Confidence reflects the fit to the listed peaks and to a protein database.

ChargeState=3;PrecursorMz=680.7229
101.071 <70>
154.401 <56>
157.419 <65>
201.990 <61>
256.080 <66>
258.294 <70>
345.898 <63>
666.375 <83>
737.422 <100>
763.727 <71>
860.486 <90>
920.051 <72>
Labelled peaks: 860.49 y7+, 666.38 b3+, 737.42 b4+, 101.07 Q immonium
Suggested sequence: [TMTpro]-FDVATQTLLTTEQLR [60%]
Neutral mass: 2039.147 Da

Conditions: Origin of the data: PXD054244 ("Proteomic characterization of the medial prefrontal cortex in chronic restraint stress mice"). Sampled organism(s): Mus musculus. Conditions of this sample: material: medial prefrontal cortex. Proteolysis: trypsin. The spectra were recorded on Orbitrap Fusion Lumos.